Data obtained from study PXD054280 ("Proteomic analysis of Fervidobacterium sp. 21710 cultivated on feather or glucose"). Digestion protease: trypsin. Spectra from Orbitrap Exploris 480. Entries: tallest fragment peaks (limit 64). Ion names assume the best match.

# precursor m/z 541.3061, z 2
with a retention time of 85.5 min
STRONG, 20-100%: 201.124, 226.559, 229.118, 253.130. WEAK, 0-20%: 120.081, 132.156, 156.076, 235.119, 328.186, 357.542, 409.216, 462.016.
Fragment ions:
156.076	y1
253.130	y2
409.216	y4
229.118	b2
328.186	b3
235.119	y2-H2O
201.124	a2
120.081	F immonium
Candidate sequences: {"DIVFVVGVPH": "99%"}
Mods: none | Formula: C52H80N12O13 | Error: +0.8 ppm | Measured neutral mass: 1080.598 Da | Order taken from the database: D1-I2, F4-V6, G7-V8